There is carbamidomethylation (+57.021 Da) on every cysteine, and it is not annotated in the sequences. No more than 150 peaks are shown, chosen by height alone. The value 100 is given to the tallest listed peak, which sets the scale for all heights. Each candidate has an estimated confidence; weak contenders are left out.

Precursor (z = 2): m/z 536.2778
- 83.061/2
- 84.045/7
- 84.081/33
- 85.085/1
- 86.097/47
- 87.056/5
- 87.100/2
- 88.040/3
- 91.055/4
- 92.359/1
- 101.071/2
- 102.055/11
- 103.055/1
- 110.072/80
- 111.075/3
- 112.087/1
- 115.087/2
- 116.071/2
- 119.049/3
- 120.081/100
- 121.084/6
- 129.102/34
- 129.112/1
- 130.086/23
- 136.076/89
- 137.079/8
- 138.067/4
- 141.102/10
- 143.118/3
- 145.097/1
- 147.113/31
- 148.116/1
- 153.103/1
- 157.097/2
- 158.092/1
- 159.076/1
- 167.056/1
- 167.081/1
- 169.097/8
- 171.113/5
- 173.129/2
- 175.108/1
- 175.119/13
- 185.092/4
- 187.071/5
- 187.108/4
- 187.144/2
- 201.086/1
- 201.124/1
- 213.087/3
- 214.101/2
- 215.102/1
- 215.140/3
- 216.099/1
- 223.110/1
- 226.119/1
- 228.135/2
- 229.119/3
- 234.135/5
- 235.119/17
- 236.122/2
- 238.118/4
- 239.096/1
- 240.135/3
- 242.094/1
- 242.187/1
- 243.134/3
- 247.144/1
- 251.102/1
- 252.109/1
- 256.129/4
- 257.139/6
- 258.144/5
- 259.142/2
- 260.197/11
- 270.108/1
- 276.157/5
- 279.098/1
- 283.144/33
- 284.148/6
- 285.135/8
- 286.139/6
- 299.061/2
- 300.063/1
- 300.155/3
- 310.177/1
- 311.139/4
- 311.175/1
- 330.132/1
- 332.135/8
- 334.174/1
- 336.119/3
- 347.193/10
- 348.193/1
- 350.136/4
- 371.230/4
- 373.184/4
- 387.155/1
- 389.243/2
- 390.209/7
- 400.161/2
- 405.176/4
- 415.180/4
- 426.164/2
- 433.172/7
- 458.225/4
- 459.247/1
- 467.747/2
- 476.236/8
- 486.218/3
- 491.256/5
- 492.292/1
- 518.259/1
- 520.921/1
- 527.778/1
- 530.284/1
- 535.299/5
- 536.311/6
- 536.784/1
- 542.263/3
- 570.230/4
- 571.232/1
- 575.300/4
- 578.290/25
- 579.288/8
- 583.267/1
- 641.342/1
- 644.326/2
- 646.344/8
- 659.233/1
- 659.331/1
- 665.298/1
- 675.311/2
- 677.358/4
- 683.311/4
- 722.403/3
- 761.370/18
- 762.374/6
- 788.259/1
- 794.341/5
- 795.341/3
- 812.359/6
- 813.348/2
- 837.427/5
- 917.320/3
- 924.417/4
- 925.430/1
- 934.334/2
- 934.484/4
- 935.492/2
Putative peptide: HPDGYIEIK (confidence 85%); or HPDGYIELK (confidence 10%)
I/L variants: identical fragment masses.
Modifications: none
Calculated mass: 1070.5397 Da
Mass error: +1.3 ppm
Matched intensity: 50%
Bond coverage: 7 of 8
Residues whose order the peaks leave open: G4-Y5
Annotation (best match):
immonium E-H2O: 84.05
immonium K-NH3: 84.08
immonium K-NH3 13C: 85.09
immonium L/I: 86.10
immonium L/I 13C: 87.10
immonium D: 88.04
immonium E: 102.06
immonium H: 110.07
immonium H 13C: 111.08
y1-H2O: 129.10
y1-NH3: 130.09
immonium Y: 136.08
immonium Y 13C: 137.08
y1: 147.11
y1 13C: 148.12
internal PD-CO: 185.09
internal PD: 213.09
internal IE-CO: 215.14
b2: 235.12
b2 13C: 236.12
y2-H2O: 242.19
internal IE: 243.13
y2: 260.20
internal PDG: 270.11
b3-H2O: 332.14
internal GYI: 334.17
internal DGY: 336.12
y3-H2O: 371.23
y3: 389.24
internal PDGY: 433.17
y8(2+): 467.75
b5: 570.23
b5 13C: 571.23
b6-H2O: 665.30
b6: 683.31
y6: 722.40
b7-H2O: 794.34
b7-H2O 13C: 795.34
b7: 812.36
y7: 837.43
y8: 934.48
y8 13C: 935.49
Probable second peptide in the scan: FYDAVEAEK (2+, m/z 536.26): y2 276.16, b2 311.14, y3 347.19, b3 426.16, y4 476.24, y5 575.30, y6 646.34, y7 761.37

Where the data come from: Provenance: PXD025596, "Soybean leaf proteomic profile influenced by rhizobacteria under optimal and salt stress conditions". The sample was sourced from Glycine max. Conditions of this sample: material: leaf; setting: growth chamber, vermiculite; time: 28 days after planting. The digestion used trypsin. The experiment used Q Exactive HF as its mass spectrometer.